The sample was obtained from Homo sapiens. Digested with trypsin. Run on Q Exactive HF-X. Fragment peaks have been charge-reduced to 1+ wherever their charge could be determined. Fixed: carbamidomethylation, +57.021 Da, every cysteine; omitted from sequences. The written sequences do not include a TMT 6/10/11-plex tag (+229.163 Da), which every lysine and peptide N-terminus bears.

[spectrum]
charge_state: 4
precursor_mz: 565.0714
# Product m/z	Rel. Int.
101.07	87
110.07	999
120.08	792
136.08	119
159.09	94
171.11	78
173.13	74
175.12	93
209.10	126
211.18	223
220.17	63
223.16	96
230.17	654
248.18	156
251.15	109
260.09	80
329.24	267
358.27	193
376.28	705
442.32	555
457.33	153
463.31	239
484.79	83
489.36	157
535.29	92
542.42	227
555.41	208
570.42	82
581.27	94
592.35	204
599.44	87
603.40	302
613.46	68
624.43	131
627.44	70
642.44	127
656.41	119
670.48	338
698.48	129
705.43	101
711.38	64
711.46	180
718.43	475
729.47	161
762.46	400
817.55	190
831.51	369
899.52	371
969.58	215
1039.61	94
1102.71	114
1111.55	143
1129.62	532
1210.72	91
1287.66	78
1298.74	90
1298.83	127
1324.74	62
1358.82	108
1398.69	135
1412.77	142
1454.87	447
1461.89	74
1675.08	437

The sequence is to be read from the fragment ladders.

Precursor m/z 565.0714, charge 4+, neutral mass 2256.256 Da.

The y-ion series, read from the C-terminus, with a start of 19.018 (water plus a proton):
y1 376.28: +357.26 = K(+229.16)
y2 463.31: +87.03 = S
y3 592.35: +129.04 = E
y4 705.43: +113.08 = L/I
y5 762.46: +57.03 = G
y6 899.52: +137.06 = H
y 1287.66: +388.14 = a stretch of undetermined residues
From the last y ion up to MH+: 969.60 = a stretch of undetermined residues

The b series goes from the N-terminus, and its starting value is a proton (1.007):
b1 329.24: +328.23 = V with the terminal +229.16
b2 442.32: +113.08 = L/I
b3 555.41: +113.09 = L/I
b4 642.44: +87.03 = S
b5 729.47: +87.03 = S

The complement of y 1287.66 lies 241.14 from b 729.47: a gap (could be L/I + Q, in either order)

The steps fix VLLSS<241.14><388.14>HGLESK, where a mass stands for residues that they leave open. Leu and Ile weigh the same, so both are written L.

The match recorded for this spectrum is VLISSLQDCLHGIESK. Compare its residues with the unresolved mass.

The gap of 241.14 is LQ, calculated 241.143.
The gap of 388.14 is DC(cam)L, calculated 388.142.
Total: 2256.255 Da calculated, 2256.256 Da from the precursor.

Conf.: very high
Explained peaks: imm. H at 110.07; y1 at 376.28; whole tag at 230.17; b2 at 442.32; y5 at 762.46; y6 at 899.52; b1 at 329.24; y2 at 463.31; b3 at 555.41; y3 at 592.35; y1-H2O at 358.27; b5-H2O at 711.46; b5 at 729.47; y10-NH3 at 1398.69; b4-H2O at 624.43; b4 at 642.44; y4 at 705.43; y2-H2O^2 at 223.16; imm. Q at 101.07; y9 at 1287.66